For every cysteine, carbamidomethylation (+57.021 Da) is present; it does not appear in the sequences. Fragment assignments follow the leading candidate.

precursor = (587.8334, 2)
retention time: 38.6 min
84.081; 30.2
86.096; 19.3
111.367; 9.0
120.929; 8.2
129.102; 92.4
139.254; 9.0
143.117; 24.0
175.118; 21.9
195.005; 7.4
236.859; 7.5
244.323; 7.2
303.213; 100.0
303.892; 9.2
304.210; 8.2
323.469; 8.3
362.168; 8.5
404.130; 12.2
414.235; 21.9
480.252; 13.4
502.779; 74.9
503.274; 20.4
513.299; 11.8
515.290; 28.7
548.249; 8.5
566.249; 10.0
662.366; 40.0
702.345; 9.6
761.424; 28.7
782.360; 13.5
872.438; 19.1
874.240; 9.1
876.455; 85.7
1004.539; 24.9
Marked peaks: y1 (175.118), y2 (303.213), y4 (515.290), y5 (662.366), y6 (761.424), y7 (876.455), y8 (1004.539), y8^2 (502.779), b4 (414.235), b5 (513.299), b8 (872.438), a2 (143.117), DVF internal (362.168), imm(K-17) (84.081)
Top candidate: AVKDVFPDKR (0.99)
PTMs: none; Mass error: +1.4 ppm; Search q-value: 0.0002; Source protein: Sucrase-isomaltase, intestinal (Mgam, A0A571BF69); Observed mass: 1173.652 Da; Residues whose order the peaks leave open: A1-V2, P7-D8

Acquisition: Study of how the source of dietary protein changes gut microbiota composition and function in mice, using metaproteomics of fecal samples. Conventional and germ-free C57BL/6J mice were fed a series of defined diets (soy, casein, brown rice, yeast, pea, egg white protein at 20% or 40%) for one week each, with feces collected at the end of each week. The sample: strain: C57BL/6J; material: feces; treatment: 20% casein protein diet. The enzyme used for digestion was trypsin. Recorded with HCD fragmentation (instrument: Q Exactive HF).